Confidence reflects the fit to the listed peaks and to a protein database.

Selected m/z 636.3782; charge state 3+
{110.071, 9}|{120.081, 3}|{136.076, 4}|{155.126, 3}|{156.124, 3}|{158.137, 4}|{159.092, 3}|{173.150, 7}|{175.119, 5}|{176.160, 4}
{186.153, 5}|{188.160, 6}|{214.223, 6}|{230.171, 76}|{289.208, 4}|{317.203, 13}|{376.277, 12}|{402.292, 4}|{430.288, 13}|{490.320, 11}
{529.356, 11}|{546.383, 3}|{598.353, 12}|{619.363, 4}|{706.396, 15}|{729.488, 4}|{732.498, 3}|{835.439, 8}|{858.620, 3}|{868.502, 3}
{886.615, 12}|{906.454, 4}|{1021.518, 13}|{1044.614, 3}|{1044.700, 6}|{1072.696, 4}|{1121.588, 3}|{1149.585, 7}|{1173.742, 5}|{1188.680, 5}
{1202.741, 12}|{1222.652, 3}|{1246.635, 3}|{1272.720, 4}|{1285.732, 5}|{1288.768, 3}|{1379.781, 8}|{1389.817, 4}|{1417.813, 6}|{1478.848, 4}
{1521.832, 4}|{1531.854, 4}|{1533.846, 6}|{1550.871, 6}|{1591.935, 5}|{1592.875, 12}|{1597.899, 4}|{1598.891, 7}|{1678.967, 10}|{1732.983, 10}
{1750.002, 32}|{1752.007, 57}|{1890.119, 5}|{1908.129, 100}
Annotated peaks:
  376.28 y_1
  490.32 y_2
  619.36 y_3
  706.40 y_4
  835.44 y_5
  1021.52 y_6
  317.20 b_1
  430.29 b_2
  529.36 b_3
  886.62 b_4
  1072.70 b_5
  1288.77 b_7
  1417.81 b_8
  1531.85 b_9
  289.21 a_1
  402.29 a_2
  858.62 a_4
  1044.70 a_5
  1389.82 a_8
  159.09 immonium W
  230.17 tag ion
Suggested sequence: (tmt)-SLVK(tmt)WESENK(tmt) (0.99)
Monoisotopic mass: 1906.1132 Da | Mass error: -0.3 ppm | Explained intensity: 36% | Cleavages seen: 9 of 9 | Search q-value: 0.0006 | Source protein: Cellular retinoic acid-binding protein 2 (CRABP2, P29373) | Taxon: Homo sapiens | Measured neutral mass: 1906.113 Da

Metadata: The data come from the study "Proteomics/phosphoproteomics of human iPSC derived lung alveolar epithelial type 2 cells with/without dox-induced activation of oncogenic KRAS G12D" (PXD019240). Sampled organism(s): Homo sapiens. Experimental condition: strain: iPSC line with NKX2-1 GFP and SFTPC tdTomato reporters; material: iPSC-derived alveolar epithelial type 2 cells; genotype: doxycycline-inducible KRAS G12D in AAVS1; extract: whole proteome; tmt mix: doxycycline vs vehicle. Protein digestion was performed with trypsin. The data come from Q Exactive HF-X. Peaks come from MaxQuant's processed lists, in which most multiply charged fragments are given as 1+.